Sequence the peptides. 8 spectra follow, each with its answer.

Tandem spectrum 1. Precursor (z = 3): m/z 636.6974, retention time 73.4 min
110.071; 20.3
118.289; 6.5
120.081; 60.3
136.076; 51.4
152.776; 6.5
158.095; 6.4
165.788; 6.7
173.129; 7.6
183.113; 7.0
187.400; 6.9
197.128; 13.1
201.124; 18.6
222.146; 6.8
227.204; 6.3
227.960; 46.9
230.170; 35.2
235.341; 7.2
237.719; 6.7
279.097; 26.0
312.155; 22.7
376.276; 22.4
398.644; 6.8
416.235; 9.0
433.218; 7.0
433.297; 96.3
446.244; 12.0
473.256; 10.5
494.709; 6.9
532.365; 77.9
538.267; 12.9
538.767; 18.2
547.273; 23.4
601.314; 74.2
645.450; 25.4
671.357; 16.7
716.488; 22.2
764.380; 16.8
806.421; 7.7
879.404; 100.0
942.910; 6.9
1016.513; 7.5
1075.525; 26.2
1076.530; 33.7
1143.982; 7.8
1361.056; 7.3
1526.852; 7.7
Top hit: [TMT6plex]-DAGQYDITVAIVGK[TMT6plex], probability 0.99
Precursor error: -3.5 ppm; Backbone bonds with an ion: 10 of 13; Taxon: Drosophila melanogaster
Peak labels: 879.404 is b6+, 433.297 is y2+, 532.365 is y3+, 601.314 is b4+, 136.076 is Imm-Y, 230.170 is cleaved tag, 1076.530 is b8-H2O+ 13C, 1075.525 is b8-H2O+, 279.097 is YD internal, 645.450 is y4+, 376.276 is y1+, 716.488 is y5+, 201.124 is TV internal, 764.380 is b5+, 473.256 is b3+, 416.235 is b2+, 173.129 is TV-CO internal, 183.113 is TV-H2O internal

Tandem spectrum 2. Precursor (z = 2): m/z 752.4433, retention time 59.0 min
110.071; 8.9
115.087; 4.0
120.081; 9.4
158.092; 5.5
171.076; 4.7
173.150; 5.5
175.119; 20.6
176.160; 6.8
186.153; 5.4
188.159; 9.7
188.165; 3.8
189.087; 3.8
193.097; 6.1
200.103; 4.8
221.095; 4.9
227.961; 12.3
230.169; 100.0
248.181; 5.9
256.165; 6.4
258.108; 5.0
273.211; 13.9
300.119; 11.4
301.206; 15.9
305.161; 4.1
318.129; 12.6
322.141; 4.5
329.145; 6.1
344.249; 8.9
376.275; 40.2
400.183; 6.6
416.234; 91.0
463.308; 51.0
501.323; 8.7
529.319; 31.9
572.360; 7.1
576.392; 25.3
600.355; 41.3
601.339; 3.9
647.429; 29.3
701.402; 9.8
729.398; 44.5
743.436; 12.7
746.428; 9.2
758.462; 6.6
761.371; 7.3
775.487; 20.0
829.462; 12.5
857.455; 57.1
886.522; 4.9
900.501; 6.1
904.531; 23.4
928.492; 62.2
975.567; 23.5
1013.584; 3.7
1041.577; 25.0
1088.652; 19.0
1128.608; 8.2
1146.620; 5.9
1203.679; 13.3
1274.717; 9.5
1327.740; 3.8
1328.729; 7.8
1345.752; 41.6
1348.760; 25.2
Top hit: [TMT6plex]-ADLAEQAISK[TMT6plex], probability 0.99
Precursor error: +0.7 ppm; Backbone bonds with an ion: 9 of 9
Peak labels: 230.169 is cleaved tag, 416.234 is b2+, 928.492 is b7+, 857.455 is b6+, 463.308 is y2+, 729.398 is b5+, 600.355 is b4+, 376.275 is y1+, 529.319 is b3+, 647.429 is y4+, 576.392 is y3+, 1041.577 is b8+, 975.567 is y7+, 904.531 is y6+, 775.487 is y5+, 1088.652 is y8+, 301.206 is b1+, 273.211 is a1+, 1203.679 is y9+, 743.436 is p-H2O++, 829.462 is a6+, 701.402 is a5+, 501.323 is a3+, 1128.608 is b9+, 572.360 is a4+, 758.462 is y5-NH3+, 400.183 is AEQA internal, 329.145 is AEQ internal, 900.501 is a7+, 258.108 is EQ internal, 886.522 is y6-H2O+, 200.103 is QA internal, 1013.584 is a8+

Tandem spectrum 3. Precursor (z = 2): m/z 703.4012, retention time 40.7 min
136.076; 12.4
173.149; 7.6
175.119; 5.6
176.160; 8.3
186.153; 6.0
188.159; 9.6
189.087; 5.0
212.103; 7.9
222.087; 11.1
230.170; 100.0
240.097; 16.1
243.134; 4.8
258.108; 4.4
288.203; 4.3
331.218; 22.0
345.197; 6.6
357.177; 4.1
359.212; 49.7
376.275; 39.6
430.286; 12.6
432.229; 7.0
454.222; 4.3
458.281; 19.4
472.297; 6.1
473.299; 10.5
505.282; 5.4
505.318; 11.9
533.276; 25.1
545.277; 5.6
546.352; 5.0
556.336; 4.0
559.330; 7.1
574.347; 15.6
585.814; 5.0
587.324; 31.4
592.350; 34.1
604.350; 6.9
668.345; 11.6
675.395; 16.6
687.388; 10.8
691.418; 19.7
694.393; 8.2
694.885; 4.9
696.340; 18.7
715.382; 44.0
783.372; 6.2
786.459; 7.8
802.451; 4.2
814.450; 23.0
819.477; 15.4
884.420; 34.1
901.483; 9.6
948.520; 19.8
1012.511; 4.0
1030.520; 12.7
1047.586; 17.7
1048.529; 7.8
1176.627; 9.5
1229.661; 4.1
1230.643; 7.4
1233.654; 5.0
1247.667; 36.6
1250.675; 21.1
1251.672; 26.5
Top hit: [TMT6plex]-EVEQVSEK[TMT6plex], probability 0.99
Precursor error: +0.9 ppm; Backbone bonds with an ion: 7 of 7; Taxon: Drosophila melanogaster
Peak labels: 230.170 is cleaved tag, 359.212 is b1+, 715.382 is b4+, 376.275 is y1+, 592.350 is y3+, 587.324 is b3+, 814.450 is b5+, 331.218 is a1+, 948.520 is y6+, 691.418 is y4+, 458.281 is b2+, 1047.586 is y7+, 240.097 is EQ-H2O internal, 819.477 is y5+, 1030.520 is b7+, 430.286 is a2+, 505.318 is y2+, 687.388 is a4+, 901.483 is b6+, 694.393 is p-H2O++, 786.459 is a5+, 559.330 is a3+, 694.885 is p-NH3++, 258.108 is EQ internal, 802.451 is y5-NH3+, 357.177 is VEQ internal, 1012.511 is b7-H2O+

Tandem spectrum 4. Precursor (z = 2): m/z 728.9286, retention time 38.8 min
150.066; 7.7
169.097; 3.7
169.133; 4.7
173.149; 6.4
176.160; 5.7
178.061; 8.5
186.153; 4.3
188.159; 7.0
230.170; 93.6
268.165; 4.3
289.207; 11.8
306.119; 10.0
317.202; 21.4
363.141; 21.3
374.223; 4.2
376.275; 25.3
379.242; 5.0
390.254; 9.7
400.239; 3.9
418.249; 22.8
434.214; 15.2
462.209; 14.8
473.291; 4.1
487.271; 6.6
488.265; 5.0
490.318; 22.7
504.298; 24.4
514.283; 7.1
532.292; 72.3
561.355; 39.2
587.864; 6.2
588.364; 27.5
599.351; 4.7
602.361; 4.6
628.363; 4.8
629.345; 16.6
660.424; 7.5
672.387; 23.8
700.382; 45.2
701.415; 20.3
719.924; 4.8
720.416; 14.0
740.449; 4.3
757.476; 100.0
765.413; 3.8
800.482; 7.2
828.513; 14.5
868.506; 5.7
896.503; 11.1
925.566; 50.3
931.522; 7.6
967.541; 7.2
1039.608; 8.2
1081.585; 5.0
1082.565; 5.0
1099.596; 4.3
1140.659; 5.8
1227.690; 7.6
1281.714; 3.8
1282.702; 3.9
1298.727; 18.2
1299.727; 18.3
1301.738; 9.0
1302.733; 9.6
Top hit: [TMT6plex]-STNPAPVANK[TMT6plex], probability 0.99
Precursor error: -1.7 ppm; Backbone bonds with an ion: 9 of 9; Taxon: Drosophila melanogaster
Peak labels: 757.476 is y5+, 230.170 is cleaved tag, 532.292 is b3+, 925.566 is y7+, 700.382 is b5+, 561.355 is y3+, 376.275 is y1+, 504.298 is a3+, 672.387 is a5+, 418.249 is b2+, 490.318 is y2+, 317.202 is b1+, 629.345 is b4+, 828.513 is y6+, 720.416 is p-NH3++, 289.207 is a1+, 896.503 is b7+, 390.254 is a2+, 1039.608 is y8+, 660.424 is y4+, 967.541 is b8+, 514.283 is b3-H2O+, 1140.659 is y9+, 868.506 is a7+, 379.242 is y5++, 1081.585 is b9+, 719.924 is p-H2O++, 740.449 is y5-NH3+, 268.165 is APV internal, 473.291 is y2-NH3+, 400.239 is b2-H2O+, 169.097 is PA internal

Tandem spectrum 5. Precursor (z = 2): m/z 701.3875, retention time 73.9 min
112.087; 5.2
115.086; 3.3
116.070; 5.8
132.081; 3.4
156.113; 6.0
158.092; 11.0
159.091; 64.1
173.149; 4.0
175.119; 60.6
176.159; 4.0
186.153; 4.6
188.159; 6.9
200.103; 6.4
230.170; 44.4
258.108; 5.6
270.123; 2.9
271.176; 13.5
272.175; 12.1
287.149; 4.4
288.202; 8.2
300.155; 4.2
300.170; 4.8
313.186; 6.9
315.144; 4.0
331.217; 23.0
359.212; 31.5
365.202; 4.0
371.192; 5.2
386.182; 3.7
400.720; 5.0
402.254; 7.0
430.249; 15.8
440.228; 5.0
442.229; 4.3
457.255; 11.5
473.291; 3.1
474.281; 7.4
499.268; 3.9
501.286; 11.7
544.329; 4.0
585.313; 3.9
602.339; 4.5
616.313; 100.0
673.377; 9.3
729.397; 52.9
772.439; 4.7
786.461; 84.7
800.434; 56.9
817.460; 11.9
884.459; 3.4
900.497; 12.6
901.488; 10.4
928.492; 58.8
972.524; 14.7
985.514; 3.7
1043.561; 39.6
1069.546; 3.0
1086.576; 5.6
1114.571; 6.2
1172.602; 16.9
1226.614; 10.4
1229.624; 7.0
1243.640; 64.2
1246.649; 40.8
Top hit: [TMT6plex]-EAADLAQWIR, probability 0.99
Precursor error: -0.8 ppm; Backbone bonds with an ion: 9 of 9; Taxon: Drosophila melanogaster
Peak labels: 616.313 is b4+, 786.461 is y6+, 159.091 is Imm-W, 175.119 is y1+, 928.492 is b7+, 800.434 is b6+, 729.397 is b5+, 230.170 is cleaved tag, 1043.561 is y9+, 359.212 is b1+, 331.217 is a1+, 430.249 is b2+, 972.524 is y8+, 271.176 is y2-NH3+, 900.497 is a7+, 272.175 is WI-CO internal, 501.286 is b3+, 457.255 is y3-NH3+, 158.092 is y1-NH3+, 901.488 is y7+, 673.377 is y5+, 288.202 is y2+, 474.281 is y3+, 402.254 is a2+, 313.186 is LAQ internal, 200.103 is AQ internal, 1114.571 is b8+, 258.108 is AAD internal, 1086.576 is a8+, 371.192 is AADL internal, 112.087 is Imm-R-NH3, 300.170 is WI internal, 772.439 is a6+, 602.339 is y4+, 287.149 is QW-CO internal, 300.155 is ADL internal, 315.144 is QW internal, 585.313 is y4-NH3+, 499.268 is LAQW internal, 386.182 is AQW internal, 884.459 is y7-NH3+, 473.291 is a3+

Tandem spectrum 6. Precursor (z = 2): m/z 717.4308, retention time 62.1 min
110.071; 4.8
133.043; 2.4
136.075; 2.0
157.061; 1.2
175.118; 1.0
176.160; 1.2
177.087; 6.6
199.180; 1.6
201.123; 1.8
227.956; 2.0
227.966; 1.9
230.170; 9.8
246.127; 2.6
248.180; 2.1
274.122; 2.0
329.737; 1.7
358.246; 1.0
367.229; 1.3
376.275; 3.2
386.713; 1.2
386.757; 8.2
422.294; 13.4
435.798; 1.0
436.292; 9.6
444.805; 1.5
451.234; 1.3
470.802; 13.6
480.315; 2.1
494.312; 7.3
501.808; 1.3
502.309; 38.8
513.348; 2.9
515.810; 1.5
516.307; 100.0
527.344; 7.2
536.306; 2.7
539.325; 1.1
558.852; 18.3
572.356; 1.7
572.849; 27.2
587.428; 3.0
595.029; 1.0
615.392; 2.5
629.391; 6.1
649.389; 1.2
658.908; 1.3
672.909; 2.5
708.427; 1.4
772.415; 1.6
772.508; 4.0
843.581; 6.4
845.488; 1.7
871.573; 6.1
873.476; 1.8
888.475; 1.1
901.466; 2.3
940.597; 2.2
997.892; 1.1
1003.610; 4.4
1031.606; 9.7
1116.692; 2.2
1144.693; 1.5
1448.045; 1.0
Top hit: [TMT6plex]-K[TMT6plex]AGGVC[Carbamidomethyl]LLSA, probability 0.99
Precursor error: -0.5 ppm; Backbone bonds with an ion: 7 of 9; Taxon: Drosophila melanogaster
Peak labels: 516.307 is b6++, 572.849 is b7++, 230.170 is cleaved tag, 1031.606 is b6+, 436.292 is b5++, 177.087 is y2+, 843.581 is a5+, 629.391 is b8++, 871.573 is b5+, 1003.610 is a6+, 772.508 is b4+, 587.428 is b1+, 246.127 is C[Carbamidomethyl]L-CO internal, 672.909 is b9++, 133.043 is Imm-C(cam), 1116.692 is a7+, 274.122 is C[Carbamidomethyl]L internal, 201.123 is LS internal, 1144.693 is b7+, 708.427 is p-H2O++

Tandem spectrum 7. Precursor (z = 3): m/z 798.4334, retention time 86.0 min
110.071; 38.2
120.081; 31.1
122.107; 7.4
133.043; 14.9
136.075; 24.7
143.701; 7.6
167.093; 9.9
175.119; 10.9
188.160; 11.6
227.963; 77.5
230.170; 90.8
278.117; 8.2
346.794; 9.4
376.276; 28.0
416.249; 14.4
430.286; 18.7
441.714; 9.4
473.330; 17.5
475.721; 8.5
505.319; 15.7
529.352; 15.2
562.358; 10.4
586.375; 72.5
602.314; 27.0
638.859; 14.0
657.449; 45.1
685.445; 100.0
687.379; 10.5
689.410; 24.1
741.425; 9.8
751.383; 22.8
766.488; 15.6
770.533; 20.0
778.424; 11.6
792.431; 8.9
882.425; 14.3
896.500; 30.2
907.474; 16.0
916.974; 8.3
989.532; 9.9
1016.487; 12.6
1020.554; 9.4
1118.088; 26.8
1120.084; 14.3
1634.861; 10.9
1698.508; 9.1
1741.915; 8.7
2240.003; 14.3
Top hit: [TMT6plex]-WADGEIDK[TMT6plex]IESEWK[TMT6plex], probability 0.99
Precursor error: -4.2 ppm; Backbone bonds with an ion: 8 of 13; Taxon: Drosophila melanogaster
Peak labels: 230.170 is cleaved tag, 586.375 is IDK[TMT6plex] internal, 896.500 is y11++, 376.276 is y1+, 602.314 is b3+, 689.410 is y7++, 907.474 is y5+, 416.249 is b1+, 1016.487 is b7+, 778.424 is y4+, 687.379 is b8++, 562.358 is y2+, 989.532 is y13++, 1020.554 is y6+, 792.431 is p-H2O+++

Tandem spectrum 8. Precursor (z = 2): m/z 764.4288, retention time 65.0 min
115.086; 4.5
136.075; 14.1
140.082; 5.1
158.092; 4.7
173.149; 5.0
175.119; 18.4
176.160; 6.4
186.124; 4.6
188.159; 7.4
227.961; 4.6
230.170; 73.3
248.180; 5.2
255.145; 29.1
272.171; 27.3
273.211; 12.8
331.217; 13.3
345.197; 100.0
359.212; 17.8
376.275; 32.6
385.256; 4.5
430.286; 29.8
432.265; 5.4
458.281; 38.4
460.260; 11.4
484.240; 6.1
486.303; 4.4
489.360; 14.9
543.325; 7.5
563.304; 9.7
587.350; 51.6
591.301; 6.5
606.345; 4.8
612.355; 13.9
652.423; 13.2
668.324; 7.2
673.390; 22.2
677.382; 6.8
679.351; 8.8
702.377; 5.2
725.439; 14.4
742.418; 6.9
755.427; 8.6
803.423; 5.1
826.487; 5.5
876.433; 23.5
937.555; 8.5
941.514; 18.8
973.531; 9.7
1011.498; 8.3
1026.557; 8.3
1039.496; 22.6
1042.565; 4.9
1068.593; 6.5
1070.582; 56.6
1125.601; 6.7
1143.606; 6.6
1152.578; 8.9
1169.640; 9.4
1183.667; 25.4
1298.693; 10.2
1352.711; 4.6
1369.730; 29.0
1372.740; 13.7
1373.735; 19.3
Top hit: [TMT6plex]-DIPGLTDTTIPR, probability 0.90
Precursor error: -5.0 ppm; Backbone bonds with an ion: 11 of 11
Peak labels: 345.197 is b1+, 230.170 is cleaved tag, 1070.582 is y10+, 587.350 is y5+, 458.281 is b2+, 430.286 is a2+, 255.145 is y2-NH3+, 272.171 is y2+, 1183.667 is y11+, 941.514 is b7+, 175.119 is y1+, 725.439 is b5+, 612.355 is b4+, 973.531 is y9+, 755.427 is p-H2O++, 1125.601 is b9-H2O+, 1143.606 is b9+, 484.240 is PGLTD internal, 826.487 is b6+, 702.377 is y6+, 803.423 is y7+, 1042.565 is b8+, 158.092 is y1-NH3+, 385.256 is y3+, 486.303 is y4+

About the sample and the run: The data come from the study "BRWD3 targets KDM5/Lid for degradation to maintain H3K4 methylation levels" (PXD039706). The sample was obtained from Drosophila melanogaster. 18-24 h embryos lysed in NP40 buffer; anti-HA magnetic bead IP; methanol/chloroform precipitation, trypsin digestion, TMT10plex labelling, pooled; MudPIT (C18/SCX) nanoLC-MS/MS with data-dependent HCD on Orbitrap. Experimental condition: material: embryos; time: 18-24 h after egg laying; extract: anti-HA immunoprecipitation; mixed conditions: BRWD3-HA IP and Oregon-R control IP, 3 replicates each. The digesting enzyme was trypsin. The measurements used Orbitrap Fusion as the mass spectrometer and HCD for fragmentation.